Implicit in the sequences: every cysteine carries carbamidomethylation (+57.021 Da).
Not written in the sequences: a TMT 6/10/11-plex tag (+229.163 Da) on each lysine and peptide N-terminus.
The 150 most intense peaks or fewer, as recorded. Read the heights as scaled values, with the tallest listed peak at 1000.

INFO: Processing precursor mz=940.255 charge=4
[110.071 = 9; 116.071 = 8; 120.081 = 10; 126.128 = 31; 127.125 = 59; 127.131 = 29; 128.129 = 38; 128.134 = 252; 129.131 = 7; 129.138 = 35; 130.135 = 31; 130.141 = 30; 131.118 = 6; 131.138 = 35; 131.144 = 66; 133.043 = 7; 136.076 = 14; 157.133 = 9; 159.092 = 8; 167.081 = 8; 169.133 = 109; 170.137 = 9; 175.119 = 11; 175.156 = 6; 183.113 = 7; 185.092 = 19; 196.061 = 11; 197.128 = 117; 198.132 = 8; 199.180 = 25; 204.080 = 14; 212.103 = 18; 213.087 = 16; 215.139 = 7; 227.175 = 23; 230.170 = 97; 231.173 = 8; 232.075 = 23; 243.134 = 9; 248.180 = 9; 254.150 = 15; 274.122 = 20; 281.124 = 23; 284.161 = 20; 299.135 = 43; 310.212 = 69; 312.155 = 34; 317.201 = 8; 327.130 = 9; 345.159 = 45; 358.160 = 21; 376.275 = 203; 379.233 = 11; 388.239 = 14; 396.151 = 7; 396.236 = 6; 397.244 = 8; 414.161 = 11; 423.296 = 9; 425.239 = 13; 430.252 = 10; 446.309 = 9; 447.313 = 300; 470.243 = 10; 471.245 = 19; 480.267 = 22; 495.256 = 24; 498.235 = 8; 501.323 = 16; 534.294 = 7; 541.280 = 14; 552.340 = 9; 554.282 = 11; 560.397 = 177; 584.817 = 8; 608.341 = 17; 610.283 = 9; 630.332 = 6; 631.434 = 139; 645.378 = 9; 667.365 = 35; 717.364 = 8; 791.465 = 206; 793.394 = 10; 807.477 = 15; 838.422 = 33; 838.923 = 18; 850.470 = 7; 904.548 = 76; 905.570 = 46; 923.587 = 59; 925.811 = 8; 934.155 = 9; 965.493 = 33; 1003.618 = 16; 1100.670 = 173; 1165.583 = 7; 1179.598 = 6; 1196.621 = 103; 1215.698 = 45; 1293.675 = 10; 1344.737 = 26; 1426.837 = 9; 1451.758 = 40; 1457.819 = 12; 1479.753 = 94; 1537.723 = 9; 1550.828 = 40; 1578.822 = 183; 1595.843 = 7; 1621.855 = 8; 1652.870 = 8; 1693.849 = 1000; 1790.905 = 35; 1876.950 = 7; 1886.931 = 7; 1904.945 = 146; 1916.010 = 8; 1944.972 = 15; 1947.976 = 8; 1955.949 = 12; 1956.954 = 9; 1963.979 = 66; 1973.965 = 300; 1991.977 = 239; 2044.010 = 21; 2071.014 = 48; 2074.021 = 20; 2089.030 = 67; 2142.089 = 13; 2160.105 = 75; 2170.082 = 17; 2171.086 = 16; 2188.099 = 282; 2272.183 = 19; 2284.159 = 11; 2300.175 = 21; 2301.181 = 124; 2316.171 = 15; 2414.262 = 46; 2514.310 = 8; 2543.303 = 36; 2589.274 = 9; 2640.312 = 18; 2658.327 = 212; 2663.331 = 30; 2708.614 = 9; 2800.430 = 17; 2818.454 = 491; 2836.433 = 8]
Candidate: SALGSHREEPWVDPNSPVLLEDPVLCALAK (prob. 0.99)
PTMs: only the fixed ones
Monoisotopic mass: 3756.9915 Da
Peptide ends: one end was not made by the enzyme
Residues the ladder does not order: G4-S5, H6-E8
Fragment assignments:
y(1)	376.275
y(2)	447.313
y(3)	560.397
y(4)	631.434
y(5)	791.465
y(5)++	396.236
y(6)	904.548
y(7)	1003.618
y(8)	1100.670
y(9)	1215.698
y(10)	1344.737
y(11)	1457.819
b(1)	317.201
b(2)	388.239
b(3)	501.323
b(5)	645.378
b(8)++	534.294
b(9)	1196.621
b(10)	1293.675
b(11)	1479.753
b(12)	1578.822
b(13)	1693.849
b(14)	1790.905
b(15)	1904.945
b(16)	1991.977
b(17)	2089.030
b(18)	2188.099
b(19)	2301.181
b(20)	2414.262
b(21)	2543.303
b(22)	2658.327
b(9)-NH3	1179.598
b(13)-H2O++	838.422
b(15)-H2O	1886.931
b(16)-H2O	1973.965
b(17)-H2O	2071.014
b(18)-H2O	2170.082
b(19)-NH3	2284.159
b(22)-H2O	2640.312
b(24)-H2O	2836.433
a(11)	1451.758
a(12)	1550.828
a(15)	1876.950
a(16)	1963.979
a(18)	2160.105
int(SP-H2O)	167.081
int(PV-CO)	169.133
int(SP)	185.092
int(PV)	197.128
int(LL-CO)	199.180
int(CA-CO)	204.080
int(PN)	212.103
int(DP)	213.087
int(LE-CO)	215.139
int(LL)	227.175
int(CA)	232.075
int(LE)	243.134
int(LC)	274.122
int(PNS-H2O)	281.124
int(SPV)	284.161
int(PNS)	299.135
int(PVL)	310.212
int(VDP)	312.155
int(DPN)	327.130
int(LCA)	345.159
int(LED)	358.160
int(SPVL)	397.244
int(DPNS)	414.161
int(PVLL)	423.296
int(DPVL)	425.239
int(PVLC)	470.243
int(LLED)	471.245
int(PNSPV)	495.256
int(PWVD)	498.235
int(PVLCA)	541.280
int(PVLLE)	552.340
int(PNSPVL)	608.341
int(PVLLED)	667.365
immonium H	110.071
immonium C(cam)	133.043
immonium W	159.092
whole tag	230.170
tag reporter	126.128
tag reporter	127.125
tag reporter	127.131
tag reporter	128.129
tag reporter	128.134
tag reporter	129.131
tag reporter	129.138
tag reporter	130.135
tag reporter	130.141
tag reporter	131.138
tag reporter	131.144
int(PV-CO) isotope	170.137
int(PV) isotope	198.132
whole tag isotope	231.173
b(13)-H2O++ isotope	838.923
b(18)-H2O isotope	2171.086

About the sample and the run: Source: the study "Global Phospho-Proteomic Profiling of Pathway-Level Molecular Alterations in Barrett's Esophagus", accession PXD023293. The sample material stems from Homo sapiens. Experimental condition: material: esophageal biopsy; multiplexed: Barrett's esophagus, paired adjacent normal and non-Barrett's control biopsies. The proteins underwent trypsin digestion. The instrument was Q Exactive HF-X. Fragment m/z values are singly charged equivalents where a charge could be assigned, and as recorded otherwise.